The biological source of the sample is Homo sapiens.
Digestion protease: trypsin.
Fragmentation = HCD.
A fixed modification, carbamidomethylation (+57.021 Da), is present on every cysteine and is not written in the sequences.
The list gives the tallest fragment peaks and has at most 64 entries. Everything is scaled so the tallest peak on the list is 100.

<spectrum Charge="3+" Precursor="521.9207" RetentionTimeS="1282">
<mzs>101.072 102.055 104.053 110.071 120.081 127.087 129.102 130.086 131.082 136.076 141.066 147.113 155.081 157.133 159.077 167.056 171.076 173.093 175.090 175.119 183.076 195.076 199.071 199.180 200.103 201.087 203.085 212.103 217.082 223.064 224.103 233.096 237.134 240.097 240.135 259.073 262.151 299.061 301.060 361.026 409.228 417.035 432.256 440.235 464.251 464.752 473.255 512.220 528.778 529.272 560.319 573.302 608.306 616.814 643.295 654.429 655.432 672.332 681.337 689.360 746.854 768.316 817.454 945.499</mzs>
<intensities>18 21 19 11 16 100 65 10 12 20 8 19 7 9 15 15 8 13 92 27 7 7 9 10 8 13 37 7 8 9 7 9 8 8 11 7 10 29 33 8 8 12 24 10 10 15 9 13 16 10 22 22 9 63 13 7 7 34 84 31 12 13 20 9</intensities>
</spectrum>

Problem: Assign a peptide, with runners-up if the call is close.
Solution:
#1 AMESAEQKEQGLSR (prob. 99%)

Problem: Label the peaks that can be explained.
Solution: 175.119 [y1 +R] | 262.151 [y2 +S] | 432.256 [y4 +GL] | 560.319 [y5 +Q] | 689.360 [y6 +E] | 817.454 [y7 +K] | 409.228 [y7^2] | 945.499 [y8 +Q] | 473.255 [y8^2] | 573.302 [y10^2 +AE] | 616.814 [y11^2 +S] | 681.337 [y12^2 +E] | 746.854 [y13^2 +M] | 203.085 [b2 +AM] | 672.332 [y6-17] | 464.251 [y8-18^2] | 464.752 [y8-17^2] | 528.778 [y9-18^2] | 529.272 [y9-17^2] | 608.306 [y11-17^2] | 643.295 [b12-17^2] | 175.090 [a2] | 131.082 [int. SA-28] | 141.066 [int. SA-18] | 159.077 [int. SA] | 173.093 [int. AE-28] | 183.076 [int. AE-18] | 199.071 [int. ES-18] | 201.087 [int. AE] | 217.082 [int. ES] | 101.072 [immonium Q] | 102.055 [immonium E] | 104.053 [immonium M]